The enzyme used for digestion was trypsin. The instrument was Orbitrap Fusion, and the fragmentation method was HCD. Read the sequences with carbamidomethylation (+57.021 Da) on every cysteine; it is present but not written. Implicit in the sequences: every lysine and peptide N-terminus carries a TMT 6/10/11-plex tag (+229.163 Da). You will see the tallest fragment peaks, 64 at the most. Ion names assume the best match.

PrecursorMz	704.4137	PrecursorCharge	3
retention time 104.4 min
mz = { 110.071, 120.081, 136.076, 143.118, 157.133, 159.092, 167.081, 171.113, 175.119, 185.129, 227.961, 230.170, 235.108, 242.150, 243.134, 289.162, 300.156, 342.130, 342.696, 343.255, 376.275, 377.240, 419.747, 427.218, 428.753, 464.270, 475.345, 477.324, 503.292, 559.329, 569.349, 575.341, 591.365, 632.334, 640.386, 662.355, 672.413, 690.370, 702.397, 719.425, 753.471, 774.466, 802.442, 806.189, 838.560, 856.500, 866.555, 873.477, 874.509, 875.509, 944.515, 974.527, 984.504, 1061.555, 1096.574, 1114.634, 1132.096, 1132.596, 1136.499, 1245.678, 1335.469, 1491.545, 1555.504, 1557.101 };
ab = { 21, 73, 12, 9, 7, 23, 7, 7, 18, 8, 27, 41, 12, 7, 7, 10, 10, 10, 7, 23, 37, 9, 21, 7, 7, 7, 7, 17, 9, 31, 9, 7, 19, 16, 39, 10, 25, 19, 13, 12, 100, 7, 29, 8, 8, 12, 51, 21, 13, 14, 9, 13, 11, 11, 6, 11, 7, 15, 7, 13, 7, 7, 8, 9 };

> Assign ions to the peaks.
175.119: y(1), 230.170: intact tag, 242.150: internal AGI, 289.162: y(2), 300.156: internal GIE, 343.255: b(1), 503.292: y(4), 569.349: b(3), 632.334: y(5), 640.386: b(4), 753.471: b(5), 802.442: y(7), 838.560: a(6), 866.555: b(6), 873.477: y(8), 974.527: y(9), 1061.555: y(10), 1132.596: y(11), 1245.678: y(12)

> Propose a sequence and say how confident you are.
IPEALIIASTAGIETLNR (99%)

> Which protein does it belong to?
Protein transport protein Sec31A (Sec31, A0A0B4LEZ1), residues 587 to 604.

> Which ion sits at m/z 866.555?
Peak m/z 866.555 -> b(6): the first 6 residues (IPEALI), charge 1+.

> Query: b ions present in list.
b1, b3, b4, b5 and b6.